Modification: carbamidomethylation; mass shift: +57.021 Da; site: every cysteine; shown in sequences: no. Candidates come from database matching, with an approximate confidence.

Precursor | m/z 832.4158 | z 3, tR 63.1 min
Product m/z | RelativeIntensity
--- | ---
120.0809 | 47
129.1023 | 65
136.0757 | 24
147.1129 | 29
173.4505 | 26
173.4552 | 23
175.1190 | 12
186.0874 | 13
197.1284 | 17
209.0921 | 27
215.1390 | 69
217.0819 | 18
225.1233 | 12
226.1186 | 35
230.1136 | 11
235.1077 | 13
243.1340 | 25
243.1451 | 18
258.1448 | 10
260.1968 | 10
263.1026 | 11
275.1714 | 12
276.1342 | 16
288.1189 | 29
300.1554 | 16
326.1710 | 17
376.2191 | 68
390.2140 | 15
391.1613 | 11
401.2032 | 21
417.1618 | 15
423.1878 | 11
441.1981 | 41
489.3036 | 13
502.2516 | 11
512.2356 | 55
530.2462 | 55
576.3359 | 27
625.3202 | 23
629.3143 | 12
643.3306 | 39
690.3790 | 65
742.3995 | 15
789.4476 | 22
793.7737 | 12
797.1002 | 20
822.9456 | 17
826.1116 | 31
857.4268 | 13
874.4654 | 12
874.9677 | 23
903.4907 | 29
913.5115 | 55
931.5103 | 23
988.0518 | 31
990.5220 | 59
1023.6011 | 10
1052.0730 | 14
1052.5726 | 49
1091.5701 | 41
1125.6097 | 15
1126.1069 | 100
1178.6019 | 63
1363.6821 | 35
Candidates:
- EITDAIVDFQGQSTSNVNSITQK: almost certain, 99%
PTMs: none | Formula: C105H171N29O41 | Matched intensity: 63% | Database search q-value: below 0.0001 | From protein: Aspartate aminotransferase (aspC, A0AA86ALJ5) | Precursor neutral mass: 2494.226 Da | Order taken from the database: E1-I2, T3-A5, F9-Q10, G11-Q12
Peak identities:
m/z 120.08: F immonium
m/z 129.10: y1-H2O
m/z 147.11: y1
m/z 186.09: internal-QG
m/z 215.14: a2
m/z 217.08: internal-TD
m/z 225.12: b2-H2O
m/z 230.11: internal-TQ
m/z 235.11: internal-DF-CO
m/z 243.13: b2
m/z 258.14: y2-NH3
m/z 263.10: internal-DF
m/z 275.17: y2
m/z 276.13: internal-FQ
m/z 288.12: internal-TDA
m/z 300.16: internal-DAI
m/z 326.17: b3-H2O
m/z 376.22: y3
m/z 391.16: internal-DFQ
m/z 401.20: internal-ITDA
m/z 441.20: b4-H2O
m/z 489.30: y4
m/z 502.25: a5
m/z 512.24: b5-H2O
m/z 530.25: b5
m/z 576.34: y5
m/z 625.32: b6-H2O
m/z 643.33: b6
m/z 690.38: y6
m/z 742.40: b7
m/z 789.45: y7
m/z 857.43: b8
m/z 903.49: y8
m/z 990.52: y9
m/z 1091.57: y10
m/z 1178.60: y11
m/z 1363.68: y13

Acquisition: Species in the dataset: Sulfurospirillum multivorans and Sulfurospirillum cavolei NBRC 109482. The sample was digested using trypsin. MS instrument: Orbitrap Fusion | fragmentation: HCD.